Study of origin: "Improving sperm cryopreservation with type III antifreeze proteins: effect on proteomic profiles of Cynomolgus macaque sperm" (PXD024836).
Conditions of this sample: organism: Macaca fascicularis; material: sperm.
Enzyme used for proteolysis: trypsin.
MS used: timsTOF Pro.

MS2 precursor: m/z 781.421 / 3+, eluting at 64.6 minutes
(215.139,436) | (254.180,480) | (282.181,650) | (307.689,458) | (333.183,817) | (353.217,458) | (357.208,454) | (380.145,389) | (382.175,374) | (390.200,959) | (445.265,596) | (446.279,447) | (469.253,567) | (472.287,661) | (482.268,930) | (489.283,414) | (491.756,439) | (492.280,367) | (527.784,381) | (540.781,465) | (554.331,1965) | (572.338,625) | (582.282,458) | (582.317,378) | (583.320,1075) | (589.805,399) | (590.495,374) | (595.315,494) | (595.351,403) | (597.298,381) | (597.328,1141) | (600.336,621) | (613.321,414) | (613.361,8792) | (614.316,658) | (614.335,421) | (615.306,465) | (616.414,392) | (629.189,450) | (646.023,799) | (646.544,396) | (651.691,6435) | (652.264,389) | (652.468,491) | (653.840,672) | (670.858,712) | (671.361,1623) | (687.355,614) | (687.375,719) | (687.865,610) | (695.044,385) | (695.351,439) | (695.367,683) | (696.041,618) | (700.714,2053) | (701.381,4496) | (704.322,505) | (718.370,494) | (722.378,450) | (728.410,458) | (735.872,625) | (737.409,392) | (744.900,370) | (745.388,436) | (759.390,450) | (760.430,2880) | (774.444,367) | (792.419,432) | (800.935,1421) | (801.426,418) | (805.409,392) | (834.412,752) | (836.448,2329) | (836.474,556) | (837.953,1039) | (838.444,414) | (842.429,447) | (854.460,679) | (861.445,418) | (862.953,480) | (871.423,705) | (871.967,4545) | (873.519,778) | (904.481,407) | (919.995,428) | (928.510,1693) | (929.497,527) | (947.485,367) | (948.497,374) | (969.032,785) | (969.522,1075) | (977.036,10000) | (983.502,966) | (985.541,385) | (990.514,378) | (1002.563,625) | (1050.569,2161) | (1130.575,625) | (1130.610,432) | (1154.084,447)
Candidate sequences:
#1 ELFPIAAQVDKEQLFPAAQVK, probability 99%
Calculated monoisotopic mass: 2341.2682 Da
Bond coverage: 12 of 20
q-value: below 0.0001
Order taken from the database: E1-L2, Q8-V9, D10-K11, P16-K21
Annotated peaks:
- y6, 613.361
- y7, 760.430
- y8, 873.519
- y10, 1130.610
- y12 2+, 687.375
- y14 2+, 800.935
- y15 2+, 836.448
- y16 2+, 871.967
- y17 2+, 928.510
- y18 2+, 977.036
- y18 3+, 651.691
- y19 2+, 1050.569
- y19 3+, 700.714
- b3, 390.200
- b5, 600.336
- b9, 969.522
- b12 2+, 671.361
- y3-NH3, 357.208
- y14-NH3 2+, 792.419
- y16-H2O 2+, 862.953
- y17-NH3 2+, 919.995
- b5-H2O, 582.317
- a2, 215.139
- a5, 572.338
- internal PIA, 282.181
- internal PIAA, 353.217